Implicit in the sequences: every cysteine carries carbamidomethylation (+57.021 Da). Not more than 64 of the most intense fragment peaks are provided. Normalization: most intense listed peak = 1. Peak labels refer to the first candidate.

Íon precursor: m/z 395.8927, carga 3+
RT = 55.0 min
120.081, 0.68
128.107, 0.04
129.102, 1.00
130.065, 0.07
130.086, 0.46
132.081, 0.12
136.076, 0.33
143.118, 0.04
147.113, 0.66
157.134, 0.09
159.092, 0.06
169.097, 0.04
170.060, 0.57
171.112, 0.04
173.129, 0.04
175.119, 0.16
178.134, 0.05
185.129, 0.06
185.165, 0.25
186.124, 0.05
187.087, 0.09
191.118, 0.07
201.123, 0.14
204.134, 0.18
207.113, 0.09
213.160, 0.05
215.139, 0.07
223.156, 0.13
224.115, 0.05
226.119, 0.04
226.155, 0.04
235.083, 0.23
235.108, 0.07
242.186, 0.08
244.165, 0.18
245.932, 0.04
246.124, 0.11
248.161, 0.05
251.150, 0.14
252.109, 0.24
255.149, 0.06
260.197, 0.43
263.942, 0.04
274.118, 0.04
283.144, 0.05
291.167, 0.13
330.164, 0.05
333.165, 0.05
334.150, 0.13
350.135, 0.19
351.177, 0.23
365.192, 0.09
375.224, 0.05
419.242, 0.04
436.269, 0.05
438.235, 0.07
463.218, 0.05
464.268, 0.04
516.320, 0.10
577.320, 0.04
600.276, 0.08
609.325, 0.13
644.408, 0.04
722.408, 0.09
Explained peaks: 147.113: y1 +K | 260.197: y2 +L | 375.224: y3 +D | 609.325: y5 +SF | 722.408: y6 +I | 213.160: b2 +IV | 129.102: y1-H2O | 130.086: y1-NH3 | 242.186: y2-H2O | 185.165: a2 | 350.135: int(SFD) | 351.177: int(VNH) | 365.192: int(NHI) | 463.218: int(ISFD) | 120.081: immonium F
Best candidate: IVNHISFDLK
Conf.: 0.99
Calculated monoisotopic mass: 1184.6554 Da
Mass error: +0.8 ppm
Matched intensity: 48%
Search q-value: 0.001
Organism: Treponema denticola
Precursor neutral mass: 1184.656 Da
Order taken from the database: I1-V2, N3-H4, S6-F7

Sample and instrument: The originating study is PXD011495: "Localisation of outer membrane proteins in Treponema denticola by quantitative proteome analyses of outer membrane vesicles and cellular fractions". Taxonomy: Treponema denticola ATCC 35405. Protein cleavage by trypsin. Acquired on Q Exactive.